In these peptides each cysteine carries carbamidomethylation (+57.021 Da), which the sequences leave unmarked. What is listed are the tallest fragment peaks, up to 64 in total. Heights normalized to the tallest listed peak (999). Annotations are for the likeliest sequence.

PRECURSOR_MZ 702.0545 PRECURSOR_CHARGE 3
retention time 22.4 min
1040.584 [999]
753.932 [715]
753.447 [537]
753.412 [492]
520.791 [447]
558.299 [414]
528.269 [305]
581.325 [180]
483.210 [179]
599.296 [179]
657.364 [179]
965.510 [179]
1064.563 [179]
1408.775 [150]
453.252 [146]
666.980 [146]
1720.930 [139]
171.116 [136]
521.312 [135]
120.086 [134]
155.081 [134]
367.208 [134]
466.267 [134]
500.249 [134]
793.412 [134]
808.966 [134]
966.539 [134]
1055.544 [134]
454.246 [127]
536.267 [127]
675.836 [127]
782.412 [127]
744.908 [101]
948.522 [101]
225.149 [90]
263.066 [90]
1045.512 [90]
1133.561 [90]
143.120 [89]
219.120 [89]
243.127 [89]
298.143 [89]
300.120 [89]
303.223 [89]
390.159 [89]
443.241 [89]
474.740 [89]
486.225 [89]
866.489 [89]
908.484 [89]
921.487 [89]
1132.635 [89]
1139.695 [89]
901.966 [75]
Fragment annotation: 143.120 [a2], 171.116 [b2], 453.252 [b5-H2O], 520.791 [y10^2], 744.908 [y15-NH3^2], 753.412 [y15^2], 793.412 [b8], 965.510 [b10], 1040.584 [y10], 1064.563 [b11], 1408.775 [y14], 1720.930 [y17]
ID: LGVNSQPPTAVPGGDLAQVKR
Confidence: high, 90%
Modified residues: none | Calculated monoisotopic mass: 2103.1437 Da | Mass error: -0.9 ppm | Share of listed intensity explained: 33% | Residues whose order the peaks leave open: L1-G2, V3-N4, S5-Q6, T9-A10, P12-R21

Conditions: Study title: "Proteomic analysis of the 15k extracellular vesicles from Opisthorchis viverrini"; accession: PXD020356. Taxon: Opisthorchis viverrini. 15k EVs trypsin-shaved for surface peptides; sonicated to release cargo; pellet solubilised in Triton X-100/SDS for membrane proteins; SDS-PAGE in-gel digestion; Zip-Tip desalting; nanoLC C18 3-40% acetonitrile gradient; TripleTOF 6600 positive-mode IDA. Sample conditions: material: extracellular vesicles pelleting at 15,000 g (microvesicles); extract: EV cargo (luminal) proteins. Protein digestion was performed with trypsin. Data were collected on TripleTOF 6600.